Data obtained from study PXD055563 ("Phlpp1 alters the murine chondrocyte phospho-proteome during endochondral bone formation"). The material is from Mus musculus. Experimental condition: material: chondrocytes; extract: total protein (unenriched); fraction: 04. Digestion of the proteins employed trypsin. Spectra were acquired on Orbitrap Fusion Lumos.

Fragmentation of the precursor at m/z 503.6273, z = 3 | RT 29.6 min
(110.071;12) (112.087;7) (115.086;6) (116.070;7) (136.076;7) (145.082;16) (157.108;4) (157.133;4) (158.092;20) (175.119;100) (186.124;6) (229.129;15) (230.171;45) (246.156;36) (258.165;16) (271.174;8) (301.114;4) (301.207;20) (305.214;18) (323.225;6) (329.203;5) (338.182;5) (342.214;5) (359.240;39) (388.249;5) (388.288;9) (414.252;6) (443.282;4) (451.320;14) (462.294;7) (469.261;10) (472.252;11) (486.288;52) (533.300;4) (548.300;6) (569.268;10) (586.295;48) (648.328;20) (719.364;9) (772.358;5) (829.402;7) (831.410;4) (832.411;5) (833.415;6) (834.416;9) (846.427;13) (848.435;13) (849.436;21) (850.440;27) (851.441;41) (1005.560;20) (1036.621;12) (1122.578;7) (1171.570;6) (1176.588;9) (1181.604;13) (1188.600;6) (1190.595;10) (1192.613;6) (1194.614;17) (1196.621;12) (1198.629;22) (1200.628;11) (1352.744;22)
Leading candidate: [TMTpro]-K[TMTpro]ADNPEAR (prob. 98%)
Formula: C52[13C]14H111N15[15N]4O20
Theoretical neutral mass: 1507.8604 Da
Precursor mass error: -0.2 ppm
Share of listed intensity explained: 30%
Source protein: DNA excision repair protein ERCC-6-like (Ercc6l, Q8BHK9)
Protein positions: 338-345
Species: Mus musculus
Observed mass: 1507.860 Da
Annotated peaks: 112.087 -> immonium R-17, 157.108 -> y1-18, 158.092 -> y1-17, 175.119 -> y1, 229.129 -> y2-17, 246.156 -> y2, 301.114 -> internal-ADN, 305.214 -> tag ion, 462.294 -> b3^2+, 472.252 -> y4, 569.268 -> y5-17, 586.295 -> y5, 772.358 -> y7